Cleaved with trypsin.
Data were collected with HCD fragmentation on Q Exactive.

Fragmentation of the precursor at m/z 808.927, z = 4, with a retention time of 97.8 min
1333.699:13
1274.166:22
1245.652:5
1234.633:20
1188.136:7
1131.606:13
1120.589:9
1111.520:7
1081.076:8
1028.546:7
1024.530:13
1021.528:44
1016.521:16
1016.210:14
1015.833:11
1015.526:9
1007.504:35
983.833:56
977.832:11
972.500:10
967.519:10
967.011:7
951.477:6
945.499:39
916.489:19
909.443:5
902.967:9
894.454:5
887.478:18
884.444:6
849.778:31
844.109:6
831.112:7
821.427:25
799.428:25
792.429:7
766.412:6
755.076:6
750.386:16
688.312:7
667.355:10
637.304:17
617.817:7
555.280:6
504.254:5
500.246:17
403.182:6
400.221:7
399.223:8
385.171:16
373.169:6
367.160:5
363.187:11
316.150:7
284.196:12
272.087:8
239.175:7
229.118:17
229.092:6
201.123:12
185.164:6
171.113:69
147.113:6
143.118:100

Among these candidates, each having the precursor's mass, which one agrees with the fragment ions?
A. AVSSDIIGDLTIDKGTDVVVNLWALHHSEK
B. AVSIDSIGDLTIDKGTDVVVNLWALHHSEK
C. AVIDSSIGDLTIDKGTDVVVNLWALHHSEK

Answer: C
Matched b and y ions stand at 27 for A, 28 for B and 32 for C.

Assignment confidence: 0.99
Explained peaks:
ion	m/z
y1	147.113
y3	363.187
y4	500.246
y5	637.304
y6	750.386
y7	821.427
y8	1007.504
y8(2+)	504.254
y9	1120.589
y10	1234.633
y10(2+)	617.817
y11	1333.699
y11(2+)	667.355
y13(2+)	766.412
y16(2+)	902.967
y17(2+)	967.011
y18(2+)	1024.530
y19(2+)	1081.076
y20(2+)	1131.606
y21(2+)	1188.136
y21(3+)	792.429
y22(2+)	1245.652
y23(2+)	1274.166
y23(3+)	849.778
y24(3+)	887.478
y25(3+)	916.489
y26(3+)	945.499
y27(3+)	983.833
y28(3+)	1021.528
b2	171.113
b3	284.196
b4	399.223
y16-NH3(2+)	894.454
y18-H2O(2+)	1015.526
b6-H2O	555.280
a2	143.118
SI internal	201.123
ID internal	229.118
IDS internal	316.150
SIGD internal	373.169
IDSS internal	403.182
y17(2+) 13C	967.519